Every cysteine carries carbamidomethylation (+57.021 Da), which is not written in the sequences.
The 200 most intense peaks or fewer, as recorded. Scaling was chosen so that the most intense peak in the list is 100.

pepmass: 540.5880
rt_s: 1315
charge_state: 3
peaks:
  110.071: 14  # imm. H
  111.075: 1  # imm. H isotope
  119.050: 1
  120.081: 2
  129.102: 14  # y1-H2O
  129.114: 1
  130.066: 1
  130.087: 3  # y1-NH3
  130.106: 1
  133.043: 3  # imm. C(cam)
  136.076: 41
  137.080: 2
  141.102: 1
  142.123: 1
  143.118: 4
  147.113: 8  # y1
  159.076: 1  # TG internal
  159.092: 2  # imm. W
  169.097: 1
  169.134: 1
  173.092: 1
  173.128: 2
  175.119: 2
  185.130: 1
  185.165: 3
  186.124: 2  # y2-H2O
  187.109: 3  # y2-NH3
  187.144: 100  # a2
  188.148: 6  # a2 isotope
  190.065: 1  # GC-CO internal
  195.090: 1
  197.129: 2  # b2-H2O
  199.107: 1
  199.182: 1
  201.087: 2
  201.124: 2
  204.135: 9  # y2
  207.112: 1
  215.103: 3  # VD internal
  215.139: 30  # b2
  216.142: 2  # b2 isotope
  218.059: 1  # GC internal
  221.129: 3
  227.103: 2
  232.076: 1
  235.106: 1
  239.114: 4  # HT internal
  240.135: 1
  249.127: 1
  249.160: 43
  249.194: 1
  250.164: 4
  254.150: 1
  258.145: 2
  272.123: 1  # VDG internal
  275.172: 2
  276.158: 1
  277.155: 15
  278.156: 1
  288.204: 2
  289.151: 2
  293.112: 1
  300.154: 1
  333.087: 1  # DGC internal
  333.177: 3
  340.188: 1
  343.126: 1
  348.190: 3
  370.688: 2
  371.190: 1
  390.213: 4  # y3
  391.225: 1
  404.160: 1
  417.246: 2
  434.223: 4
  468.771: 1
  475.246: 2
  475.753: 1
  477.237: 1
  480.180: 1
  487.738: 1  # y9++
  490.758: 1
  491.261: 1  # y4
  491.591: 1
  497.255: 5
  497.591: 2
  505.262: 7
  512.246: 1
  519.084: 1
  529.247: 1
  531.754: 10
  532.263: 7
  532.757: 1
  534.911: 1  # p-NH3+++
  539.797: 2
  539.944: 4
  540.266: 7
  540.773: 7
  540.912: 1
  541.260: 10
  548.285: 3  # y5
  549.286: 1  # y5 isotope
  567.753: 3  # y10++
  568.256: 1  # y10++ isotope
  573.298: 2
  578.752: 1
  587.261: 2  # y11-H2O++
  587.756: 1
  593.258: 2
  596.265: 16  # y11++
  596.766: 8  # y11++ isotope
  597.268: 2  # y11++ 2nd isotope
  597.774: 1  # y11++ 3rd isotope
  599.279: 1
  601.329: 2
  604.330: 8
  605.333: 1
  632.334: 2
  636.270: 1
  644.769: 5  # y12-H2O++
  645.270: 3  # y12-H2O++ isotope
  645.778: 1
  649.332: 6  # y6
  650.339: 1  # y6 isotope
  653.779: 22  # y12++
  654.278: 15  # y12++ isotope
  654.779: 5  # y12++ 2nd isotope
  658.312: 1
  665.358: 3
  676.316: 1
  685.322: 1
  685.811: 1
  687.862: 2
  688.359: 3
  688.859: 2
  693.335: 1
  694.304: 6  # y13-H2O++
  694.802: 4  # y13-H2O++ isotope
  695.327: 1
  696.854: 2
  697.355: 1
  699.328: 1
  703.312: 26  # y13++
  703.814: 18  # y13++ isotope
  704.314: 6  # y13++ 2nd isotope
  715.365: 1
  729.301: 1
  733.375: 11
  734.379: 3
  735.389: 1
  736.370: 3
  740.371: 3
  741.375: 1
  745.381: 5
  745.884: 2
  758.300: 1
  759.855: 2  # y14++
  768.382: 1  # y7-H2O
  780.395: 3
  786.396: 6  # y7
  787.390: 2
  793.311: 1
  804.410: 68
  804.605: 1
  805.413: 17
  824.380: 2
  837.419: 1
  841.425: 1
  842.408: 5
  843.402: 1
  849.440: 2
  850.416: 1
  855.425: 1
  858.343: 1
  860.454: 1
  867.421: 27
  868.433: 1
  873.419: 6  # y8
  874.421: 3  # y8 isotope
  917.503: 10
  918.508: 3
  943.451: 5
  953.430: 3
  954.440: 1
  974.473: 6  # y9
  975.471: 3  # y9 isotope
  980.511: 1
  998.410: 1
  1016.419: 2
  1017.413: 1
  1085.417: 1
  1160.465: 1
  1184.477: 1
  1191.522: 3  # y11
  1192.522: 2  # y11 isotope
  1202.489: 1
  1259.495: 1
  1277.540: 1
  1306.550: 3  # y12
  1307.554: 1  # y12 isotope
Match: TLVDGCTSHTGTWGK (99%)
Chemical formula: C68H106N20O24S
Calculated monoisotopic mass: 1618.7410 Da
Explained intensity: 45%
Termini: one end was not made by the enzyme
Order not shown by the fragments: none

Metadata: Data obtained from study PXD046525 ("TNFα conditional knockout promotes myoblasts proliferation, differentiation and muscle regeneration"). Species of origin: Mus musculus. The peptides come from proteins digested with trypsin. Instrument: Orbitrap Exploris 480, HCD.